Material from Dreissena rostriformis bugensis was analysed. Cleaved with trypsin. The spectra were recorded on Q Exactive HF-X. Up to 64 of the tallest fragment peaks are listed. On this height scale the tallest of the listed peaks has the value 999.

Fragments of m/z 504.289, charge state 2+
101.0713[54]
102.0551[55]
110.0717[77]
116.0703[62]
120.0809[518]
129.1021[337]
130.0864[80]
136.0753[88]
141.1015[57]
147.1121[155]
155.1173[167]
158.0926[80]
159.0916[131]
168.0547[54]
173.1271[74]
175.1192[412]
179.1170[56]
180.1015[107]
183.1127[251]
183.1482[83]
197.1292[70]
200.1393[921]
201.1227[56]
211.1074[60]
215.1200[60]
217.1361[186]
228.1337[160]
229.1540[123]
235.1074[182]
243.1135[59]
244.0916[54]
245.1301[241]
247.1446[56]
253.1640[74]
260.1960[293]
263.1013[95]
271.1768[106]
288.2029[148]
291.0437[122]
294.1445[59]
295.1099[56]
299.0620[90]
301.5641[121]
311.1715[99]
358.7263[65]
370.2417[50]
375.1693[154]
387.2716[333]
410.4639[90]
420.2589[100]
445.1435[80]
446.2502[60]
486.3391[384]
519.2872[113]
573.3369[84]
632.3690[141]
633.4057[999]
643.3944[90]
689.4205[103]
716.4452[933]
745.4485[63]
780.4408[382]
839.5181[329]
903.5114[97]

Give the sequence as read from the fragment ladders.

Taking the precursor at m/z 504.289 with its charge of 2+, we get a neutral mass of 1006.563 Da.

y-ion ladder, read starting at the C-terminus, from H2O plus a proton (19.018):
y1 175.1192: +156.1014 = R
y2 288.2029: +113.0837 = L/I
y3 387.2716: +99.0687 = V
y4 486.3391: +99.0675 = V
y5 633.4057: +147.0666 = F
y6 780.4408: +147.0351 = M(+15.99)
Mass difference, last y ion to MH+: 227.13 = a gap that may be A + R, or L/I + N, or Q + V (this step gives no order)

The b ladder begins at 1.007 (a proton) and is read from the N-terminus:
b2 228.1337: +227.1264 = a gap that may be A + R, or L/I + N, or Q + V (this step gives no order)
b3 375.1693: +147.0356 = M(+15.99)

What the steps support is [227.1264 Da]M[+15.9949]FVVLR; they leave the rest open. Each L may be isoleucine.

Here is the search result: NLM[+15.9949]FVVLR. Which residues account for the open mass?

NL accounts for the 227.1264 gap (calc. 227.127).
Whole peptide: calculated 1006.563 Da, measured 1006.563.

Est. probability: 99%
Peak assignments: imm F at 120.0809, y(1)-NH3+ at 158.0926, y(1)+ at 175.1192, a(2)+ at 200.1393, b(2)-NH3+ at 211.1074, b(2)+ at 228.1337, internal FV at 247.1446, y(2)-NH3+ at 271.1768, y(2)+ at 288.2029, internal M[+15.9949]F at 295.1099, b(3)-CH4SO+ at 311.1715, y(3)-NH3+ at 370.2417, b(3)+ at 375.1693, y(3)+ at 387.2716, y(4)+ at 486.3391, y(5)+ at 633.4057, y(6)-CH4SO+ at 716.4452, y(6)+ at 780.4408